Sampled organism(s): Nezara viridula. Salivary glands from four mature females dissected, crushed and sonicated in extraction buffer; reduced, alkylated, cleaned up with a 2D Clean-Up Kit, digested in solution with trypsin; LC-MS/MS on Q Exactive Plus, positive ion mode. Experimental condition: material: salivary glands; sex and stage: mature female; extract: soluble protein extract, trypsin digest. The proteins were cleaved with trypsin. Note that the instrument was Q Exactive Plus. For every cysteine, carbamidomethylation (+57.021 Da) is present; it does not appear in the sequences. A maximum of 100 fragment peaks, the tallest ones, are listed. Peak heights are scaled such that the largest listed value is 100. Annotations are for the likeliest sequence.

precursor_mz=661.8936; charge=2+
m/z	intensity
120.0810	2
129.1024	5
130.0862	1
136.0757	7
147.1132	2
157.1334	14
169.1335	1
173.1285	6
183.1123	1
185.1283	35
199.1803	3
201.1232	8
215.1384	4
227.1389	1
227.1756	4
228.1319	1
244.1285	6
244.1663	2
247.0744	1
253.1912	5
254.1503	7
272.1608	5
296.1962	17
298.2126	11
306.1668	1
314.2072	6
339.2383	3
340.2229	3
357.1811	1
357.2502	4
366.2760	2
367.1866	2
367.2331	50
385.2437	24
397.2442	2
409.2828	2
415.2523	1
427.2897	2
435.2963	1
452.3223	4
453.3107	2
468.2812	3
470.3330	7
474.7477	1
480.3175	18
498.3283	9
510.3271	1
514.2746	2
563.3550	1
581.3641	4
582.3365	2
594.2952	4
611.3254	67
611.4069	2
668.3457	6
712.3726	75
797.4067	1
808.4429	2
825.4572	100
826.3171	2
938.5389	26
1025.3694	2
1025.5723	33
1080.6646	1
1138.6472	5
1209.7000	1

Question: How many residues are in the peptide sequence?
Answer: Its length is 12 residues.

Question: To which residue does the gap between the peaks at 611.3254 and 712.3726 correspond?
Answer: For a gap of 101.0472, the match is threonine (T), with residue mass 101.0477.

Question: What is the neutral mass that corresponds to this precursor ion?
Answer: 1321.773 Da, which is the difference m/z − 1.00728 multiplied by 2.

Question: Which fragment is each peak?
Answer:
y7 825.4572
y6 712.3726
y5 611.3254
b4-H2O 367.2331
b2 185.1283
y9 1025.5723
y8 938.5389
b4 385.2437
b5-H2O 480.3175
internal-LSI-H2O 296.1962
a2 157.1334
b3 298.2126
b5 498.3283
internal-LS 201.1232
internal-ALS-H2O 254.1503
a5 470.3330
internal-LSI 314.2072
internal-LS-CO 173.1285
y2 244.1285
internal-ALS 272.1608
y10 1138.6472
internal-IT 215.1384
internal-II 227.1756
y5-NH3 594.2952
a4 357.2502
internal-II-CO 199.1803
b6 611.4069
y4 514.2746
internal-LSII 427.2897
y11 1209.7000
internal-SIIT 415.2523
internal-LS-H2O 183.1123

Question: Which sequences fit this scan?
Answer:
1. LALSIITPNRPQ (99%)

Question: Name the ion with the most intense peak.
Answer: mz=825.4572; ion=y7; description=the last 7 residues (ITPNRPQ), charge 1+